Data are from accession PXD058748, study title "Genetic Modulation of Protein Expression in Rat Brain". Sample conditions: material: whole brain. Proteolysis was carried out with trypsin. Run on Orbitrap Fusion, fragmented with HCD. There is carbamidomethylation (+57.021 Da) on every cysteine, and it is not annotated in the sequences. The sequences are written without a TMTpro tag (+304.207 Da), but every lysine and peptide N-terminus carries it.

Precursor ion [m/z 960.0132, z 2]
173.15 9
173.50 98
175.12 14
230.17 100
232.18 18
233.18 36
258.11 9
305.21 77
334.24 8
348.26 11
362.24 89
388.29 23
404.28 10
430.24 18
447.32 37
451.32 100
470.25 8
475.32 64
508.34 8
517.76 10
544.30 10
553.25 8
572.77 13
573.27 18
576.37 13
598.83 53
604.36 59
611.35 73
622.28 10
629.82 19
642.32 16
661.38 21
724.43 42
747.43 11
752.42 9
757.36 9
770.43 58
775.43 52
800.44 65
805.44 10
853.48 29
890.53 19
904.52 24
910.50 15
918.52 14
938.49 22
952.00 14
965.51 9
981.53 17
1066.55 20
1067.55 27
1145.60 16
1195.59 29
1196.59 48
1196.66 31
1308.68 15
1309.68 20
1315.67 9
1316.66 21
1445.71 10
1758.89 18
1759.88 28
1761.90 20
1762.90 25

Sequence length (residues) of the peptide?
Its length is 11 residues.

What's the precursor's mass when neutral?
1918.012 Da; that is (m/z − 1.00728) times 2.

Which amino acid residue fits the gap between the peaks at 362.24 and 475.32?
Here the gap is 113.08, a match for leucine or isoleucine (L/I) with its residue mass of 113.08.

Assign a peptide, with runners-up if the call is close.
GIEGNYQELCK
Assignment confidence: confident

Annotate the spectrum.
mz,ion
451.32,y1
362.24,b1
305.21,whole tag
611.35,y2
475.32,b2
604.36,b3
775.43,b5
724.43,y3
447.32,a2
853.48,y4
1195.59,b8
938.49,b6
661.38,b4
1066.55,b7
1309.68,b9 13C
981.53,y5
910.50,a6
1308.68,b9
576.37,a3
747.43,a5
1315.67,y8
334.24,a1

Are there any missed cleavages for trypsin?
There are none.

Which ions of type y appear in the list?
y1, y2, y3, y4, y5 and y8.

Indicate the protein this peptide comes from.
Long-chain-fatty-acid--CoA ligase 6 (Acsl6, P33124), residues 616 to 626.

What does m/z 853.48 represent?
Identity of m/z 853.48: y4 - the last 4 residues (ELCK), charge 1+.